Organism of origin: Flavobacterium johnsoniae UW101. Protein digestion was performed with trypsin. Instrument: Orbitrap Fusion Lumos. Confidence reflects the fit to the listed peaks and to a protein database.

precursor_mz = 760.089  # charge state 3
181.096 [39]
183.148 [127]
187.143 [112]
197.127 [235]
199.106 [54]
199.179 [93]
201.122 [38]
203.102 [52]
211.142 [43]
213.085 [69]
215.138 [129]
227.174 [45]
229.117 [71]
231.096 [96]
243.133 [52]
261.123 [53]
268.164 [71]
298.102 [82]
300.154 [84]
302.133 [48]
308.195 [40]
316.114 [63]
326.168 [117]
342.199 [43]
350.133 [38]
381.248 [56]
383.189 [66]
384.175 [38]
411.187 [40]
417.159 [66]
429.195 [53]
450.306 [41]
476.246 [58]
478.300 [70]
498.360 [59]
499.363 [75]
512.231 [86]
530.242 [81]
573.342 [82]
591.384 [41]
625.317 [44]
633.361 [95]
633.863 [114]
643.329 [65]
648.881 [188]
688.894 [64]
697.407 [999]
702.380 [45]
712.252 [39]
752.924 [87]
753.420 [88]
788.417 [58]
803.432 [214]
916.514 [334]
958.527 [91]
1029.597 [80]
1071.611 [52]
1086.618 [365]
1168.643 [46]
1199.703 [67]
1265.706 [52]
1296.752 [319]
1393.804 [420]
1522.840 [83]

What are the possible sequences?
ITEADLIEPPIGIITENGVRK
Est. probability: 99%

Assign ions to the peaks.
  183.148 int. PI-CO
  187.143 a2
  197.127 b2-H2O
  199.179 int. LI-CO
  201.122 int. DL-CO
  203.102 int. TE-CO
  211.142 int. PI
  213.085 int. TE-H2O
  215.138 b2
  227.174 int. LI
  229.117 int. DL
  231.096 int. TE
  243.133 int. IE
  268.164 int. PIG
  298.102 int. EAD-H2O
  300.154 int. ADL
  302.133 int. TEA
  308.195 int. PPI
  316.114 int. EAD
  326.168 b3-H2O
  342.199 int. DLI
  381.248 int. PIGI
  417.159 int. TEAD
  429.195 int. EADL
  478.300 int. PPIGI
  512.231 b5-H2O
  530.242 b5
  573.342 y5
  591.384 int. PPIGII
  625.317 b6-H2O
  643.329 b6
  648.881 y12^2+
  688.894 y13-NH3^2+
  697.407 y13^2+
  702.380 y6
  752.924 y14-H2O^2+
  753.420 y14-NH3^2+
  803.432 y7
  916.514 y8
  1029.597 y9
  1086.618 y10
  1199.703 y11
  1296.752 y12
  1393.804 y13
  1522.840 y14

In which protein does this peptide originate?
Malate synthase (Fjoh_1738, A5FJ45), residues 408 to 428.